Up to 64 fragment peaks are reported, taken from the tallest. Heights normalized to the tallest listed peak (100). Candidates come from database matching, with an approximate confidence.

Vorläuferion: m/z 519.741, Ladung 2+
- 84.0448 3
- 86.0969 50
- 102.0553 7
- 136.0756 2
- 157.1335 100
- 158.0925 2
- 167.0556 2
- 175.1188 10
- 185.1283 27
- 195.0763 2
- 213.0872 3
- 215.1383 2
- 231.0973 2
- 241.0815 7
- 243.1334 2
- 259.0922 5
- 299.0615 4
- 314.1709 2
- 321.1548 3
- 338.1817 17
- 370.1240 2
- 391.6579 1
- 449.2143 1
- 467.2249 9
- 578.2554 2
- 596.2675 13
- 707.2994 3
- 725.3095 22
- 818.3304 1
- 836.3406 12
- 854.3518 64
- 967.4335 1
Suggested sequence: AIEEEEYR
Assignment confidence: 99%
Molecular formula: C44H67N11O18; Theoretical neutral mass: 1037.4666 Da; Share of listed intensity explained: 96%; Bonds covered: 7 of 7; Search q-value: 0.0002; Neutral mass: 1037.467 Da; Order not shown by the fragments: none
Marked peaks: {"a2": 157.1335, "y6": 854.3518, "imm. L/I": 86.0969, "b2": 185.1283, "y5": 725.3095, "y2": 338.1817, "y4": 596.2675, "y6-H2O": 836.3406, "y1": 175.1188, "y3": 467.2249, "imm. E": 102.0553, "int EE-H2O": 241.0815, "int EE": 259.0922, "imm. E-H2O": 84.0448, "y5-H2O": 707.2994, "y2-NH3": 321.1548, "imm. Y": 136.0756, "y4-H2O": 578.2554, "int IE": 243.1334, "int IE-CO": 215.1383, "b3": 314.1709, "int EE-CO": 231.0973, "y1-NH3": 158.0925, "y3-H2O": 449.2143, "y7": 967.4335}

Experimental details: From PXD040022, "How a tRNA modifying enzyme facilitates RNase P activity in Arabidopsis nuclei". The sample was prepared from Nicotiana benthamiana. Transient expression in N. benthamiana leaves; anti-HA and/or anti-FLAG immunoprecipitation; eluted proteins trypsin digested; nanoLC-ESI-MS/MS on Q Exactive Plus. Sample details: material: leaves; extract: immunoprecipitation. Digest: trypsin.